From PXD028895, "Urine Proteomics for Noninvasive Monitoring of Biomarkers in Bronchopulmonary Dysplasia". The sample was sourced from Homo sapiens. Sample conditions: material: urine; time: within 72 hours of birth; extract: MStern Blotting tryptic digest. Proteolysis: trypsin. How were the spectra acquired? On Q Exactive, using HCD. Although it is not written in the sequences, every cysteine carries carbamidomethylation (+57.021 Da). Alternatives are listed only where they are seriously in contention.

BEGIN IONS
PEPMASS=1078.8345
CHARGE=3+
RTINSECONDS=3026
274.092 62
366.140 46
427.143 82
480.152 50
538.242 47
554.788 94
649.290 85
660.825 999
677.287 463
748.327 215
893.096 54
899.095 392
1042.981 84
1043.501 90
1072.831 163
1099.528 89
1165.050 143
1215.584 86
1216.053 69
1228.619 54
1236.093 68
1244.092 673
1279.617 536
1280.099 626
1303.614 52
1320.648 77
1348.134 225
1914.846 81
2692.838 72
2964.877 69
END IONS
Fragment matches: y8(2+) (554.79), y10 +PD (1320.65), y10(2+) (660.83), y17(2+) (1042.98), y18(2+) +L (1099.53), y19(2+) +M (1165.05), y20(2+) +T (1215.58), y21(2+) +G (1244.09), y22(2+) +A (1279.62), y23(2+) +H (1348.13), b4 (427.14), b6 +LH (677.29), b7 +A (748.33), b18 (1914.85), y10-NH3 (1303.61), a6 (649.29), parent-H2O(3+) (1072.83)
Sequences that fit:
#1 (-17.03)-QEEGLHAGTMLTTFTAQDPDRYMQQNIR (probable, 90%)
PTMs: cyclisation to pyroglutamate on the N-terminus
Precursor error: -1.6 ppm
Share of listed intensity explained: 71%
Bonds covered: 10 of 27
Protein's organism: Homo sapiens